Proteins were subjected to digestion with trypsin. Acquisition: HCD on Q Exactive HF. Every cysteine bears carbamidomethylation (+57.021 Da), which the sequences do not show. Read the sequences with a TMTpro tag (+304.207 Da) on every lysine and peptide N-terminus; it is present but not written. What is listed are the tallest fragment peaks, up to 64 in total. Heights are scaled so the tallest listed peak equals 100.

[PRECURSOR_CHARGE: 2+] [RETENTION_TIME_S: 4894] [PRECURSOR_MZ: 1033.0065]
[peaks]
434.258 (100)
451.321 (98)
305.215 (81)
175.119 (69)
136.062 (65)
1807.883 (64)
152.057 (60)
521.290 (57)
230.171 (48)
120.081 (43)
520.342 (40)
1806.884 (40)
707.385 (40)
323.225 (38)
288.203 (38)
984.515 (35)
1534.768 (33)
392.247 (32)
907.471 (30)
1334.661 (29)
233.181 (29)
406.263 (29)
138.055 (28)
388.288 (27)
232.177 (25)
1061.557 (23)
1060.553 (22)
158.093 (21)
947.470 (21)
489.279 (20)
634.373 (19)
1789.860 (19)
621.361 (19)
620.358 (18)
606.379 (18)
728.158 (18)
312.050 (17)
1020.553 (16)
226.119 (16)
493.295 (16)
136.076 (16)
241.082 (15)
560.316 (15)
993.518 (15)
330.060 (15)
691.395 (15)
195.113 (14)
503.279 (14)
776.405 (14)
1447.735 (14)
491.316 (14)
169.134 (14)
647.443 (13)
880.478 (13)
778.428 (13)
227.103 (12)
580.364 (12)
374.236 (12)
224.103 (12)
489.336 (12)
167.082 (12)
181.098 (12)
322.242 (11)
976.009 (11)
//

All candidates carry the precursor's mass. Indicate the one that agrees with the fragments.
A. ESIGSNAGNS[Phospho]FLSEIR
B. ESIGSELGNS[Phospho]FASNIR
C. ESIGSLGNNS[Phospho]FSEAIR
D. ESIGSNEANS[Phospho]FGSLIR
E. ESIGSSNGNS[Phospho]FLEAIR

Result: B, ESIGSELGNS[Phospho]FASNIR. Matches among the b and y ions: 7 for A, 12 for B, 7 for C, 7 for D and 7 for E.

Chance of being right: 0.99
Fragment assignments:
434.26 b1+
305.22 intact tag
175.12 y1+
521.29 b2+
120.08 F immonium
707.39 y6+
288.20 y2+
907.47 b6+
406.26 a1+
1061.56 y10-H3PO4+ isotope
1060.55 y10-H3PO4+
158.09 y1-NH3+
947.47 y9-H3PO4+
489.28 y4+
634.37 b3+
606.38 a3+
1020.55 b7+
493.30 a2+
560.32 y5+
691.40 b4+
503.28 b2-H2O+
776.41 y7-H3PO4+
778.43 b5+